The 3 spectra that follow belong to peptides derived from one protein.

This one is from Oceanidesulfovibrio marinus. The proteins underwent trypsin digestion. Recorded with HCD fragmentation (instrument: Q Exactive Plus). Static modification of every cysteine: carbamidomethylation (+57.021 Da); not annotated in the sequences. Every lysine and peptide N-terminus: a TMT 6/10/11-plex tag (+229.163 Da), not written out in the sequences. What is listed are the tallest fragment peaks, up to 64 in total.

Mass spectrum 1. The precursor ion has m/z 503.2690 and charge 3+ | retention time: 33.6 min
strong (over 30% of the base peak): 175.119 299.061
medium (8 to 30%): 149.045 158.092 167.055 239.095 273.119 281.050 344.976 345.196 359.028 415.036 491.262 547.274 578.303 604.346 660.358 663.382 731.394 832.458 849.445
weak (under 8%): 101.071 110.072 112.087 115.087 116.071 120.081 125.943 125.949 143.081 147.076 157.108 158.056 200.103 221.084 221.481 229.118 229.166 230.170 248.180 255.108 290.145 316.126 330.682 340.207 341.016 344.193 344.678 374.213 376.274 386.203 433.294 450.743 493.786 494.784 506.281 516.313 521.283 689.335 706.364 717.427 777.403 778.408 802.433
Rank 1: DMALAAQGFAQR
Confidence in the match: firm, 99%
Lower-ranked matches: -
Identified fragments:
y1: 175.119
y3: 374.213
y4: 521.283
y5: 578.303
y6: 706.364
y7: 777.403
b1: 345.196
b3: 547.274
b4: 660.358
b5: 731.394
b6: 802.433
y1-H2O: 157.108
y1-NH3: 158.092
y6-NH3: 689.335
Q immonium: 101.071
R-NH3 immonium: 112.087
F immonium: 120.081
cleaved tag: 230.170

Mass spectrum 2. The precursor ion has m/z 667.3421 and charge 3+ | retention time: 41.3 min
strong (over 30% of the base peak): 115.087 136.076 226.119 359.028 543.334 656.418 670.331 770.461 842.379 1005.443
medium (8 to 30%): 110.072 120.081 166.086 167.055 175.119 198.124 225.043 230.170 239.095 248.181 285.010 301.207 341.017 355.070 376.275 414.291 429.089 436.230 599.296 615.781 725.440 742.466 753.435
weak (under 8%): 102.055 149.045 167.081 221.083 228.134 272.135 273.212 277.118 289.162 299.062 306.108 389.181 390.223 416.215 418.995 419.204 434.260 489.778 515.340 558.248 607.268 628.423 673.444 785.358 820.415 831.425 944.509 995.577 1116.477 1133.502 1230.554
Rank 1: AIELNPQYGDAYFNR
Confidence in the match: firm, 99%
Lower-ranked matches: -
Identified fragments:
y1: 175.119
y2: 289.162
y3: 436.230
y4: 599.296
y5: 670.331
y6: 785.358
y7: 842.379
y8: 1005.443
y9: 1133.502
y10: 1230.554
y10²⁺: 615.781
b1: 301.207
b2: 414.291
b3: 543.334
b4: 656.418
b5: 770.461
b7: 995.577
y2-NH3: 272.135
y3-NH3: 419.204
y9-NH3: 1116.477
y9-H2O²⁺: 558.248
y10-NH3²⁺: 607.268
b5-NH3: 753.435
a1: 273.212
a3: 515.340
a4: 628.423
a5: 742.466
int PQ-CO: 198.124
int PQ: 226.119
int LN: 228.134
int PQY: 389.181
E immonium: 102.055
F immonium: 120.081
Y immonium: 136.076
cleaved tag: 230.170

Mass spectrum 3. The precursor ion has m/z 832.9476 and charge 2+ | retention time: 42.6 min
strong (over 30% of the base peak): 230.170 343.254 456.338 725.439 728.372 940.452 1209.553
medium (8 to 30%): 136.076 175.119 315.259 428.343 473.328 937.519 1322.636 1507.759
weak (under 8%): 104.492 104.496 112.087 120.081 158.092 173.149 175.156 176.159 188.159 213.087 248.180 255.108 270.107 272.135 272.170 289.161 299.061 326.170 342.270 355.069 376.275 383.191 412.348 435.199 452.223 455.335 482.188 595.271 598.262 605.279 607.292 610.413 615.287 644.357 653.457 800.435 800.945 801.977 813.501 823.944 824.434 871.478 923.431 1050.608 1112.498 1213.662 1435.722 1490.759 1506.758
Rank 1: LLPGDPDIYYNR
Confidence in the match: firm, 99%
Lower-ranked matches: -
Identified fragments:
y1: 175.119
y2: 289.161
y3: 452.223
y4: 615.287
y5: 728.372
y7: 940.452
y9: 1112.498
y10: 1209.553
y10²⁺: 605.279
y11: 1322.636
b1: 343.254
b2: 456.338
b4: 610.413
b5: 725.439
b7: 937.519
b8: 1050.608
b9: 1213.662
b11: 1490.759
y1-NH3: 158.092
y2-NH3: 272.135
y3-NH3: 435.199
y4-NH3: 598.262
y7-NH3: 923.431
a1: 315.259
a2: 428.343
precursor-H2O²⁺: 823.944
precursor-NH3²⁺: 824.434
int DP: 213.087
int PGD: 270.107
int PDI: 326.170
int LPGD: 383.191
int PGDPD: 482.188
int PGDPDI: 595.271
R-NH3 immonium: 112.087
Y immonium: 136.076
cleaved tag: 230.170

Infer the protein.
Tetratricopeptide repeat protein (DQK91_09365, A0A6P1ZHP8).

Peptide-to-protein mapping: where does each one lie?
LLPGDPDIYYNR (137-148), DMALAAQGFAQR (164-175), AIELNPQYGDAYFNR (263-277).

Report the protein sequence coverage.
39 of 342 residues covered (11%).